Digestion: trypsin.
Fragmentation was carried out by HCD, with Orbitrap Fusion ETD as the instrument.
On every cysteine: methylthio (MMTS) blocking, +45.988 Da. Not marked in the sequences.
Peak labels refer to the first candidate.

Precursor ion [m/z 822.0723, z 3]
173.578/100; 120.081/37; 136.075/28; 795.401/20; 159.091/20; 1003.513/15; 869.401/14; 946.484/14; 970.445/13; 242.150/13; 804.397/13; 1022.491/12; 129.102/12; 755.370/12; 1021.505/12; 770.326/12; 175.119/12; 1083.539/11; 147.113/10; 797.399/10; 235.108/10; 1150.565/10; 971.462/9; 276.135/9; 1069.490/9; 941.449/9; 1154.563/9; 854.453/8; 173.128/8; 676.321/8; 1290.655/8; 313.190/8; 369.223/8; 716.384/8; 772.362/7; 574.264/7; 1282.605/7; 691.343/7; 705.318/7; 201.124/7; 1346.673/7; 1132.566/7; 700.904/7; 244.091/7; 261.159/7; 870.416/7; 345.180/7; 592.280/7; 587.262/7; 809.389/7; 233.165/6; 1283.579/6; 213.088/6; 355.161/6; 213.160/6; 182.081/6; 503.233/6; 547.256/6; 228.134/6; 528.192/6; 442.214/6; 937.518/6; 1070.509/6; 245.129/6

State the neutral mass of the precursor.
Using (m/z − 1.00728) × 3, the mass is 2463.195 Da.

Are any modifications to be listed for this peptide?
No, there is none to report.

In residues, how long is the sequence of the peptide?
21 amino acid residues.

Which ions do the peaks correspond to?
y1-H2O 129.102
y1 147.113
Imm-W 159.091
b2 242.150
y4 528.192
y6 770.326
b7 869.401
y8 970.445
b9 1069.490
y9 1083.539
y10 1154.563
y11 1282.605

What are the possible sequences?
#1 IQSPQEWEAIQALTVLETCMK: 99%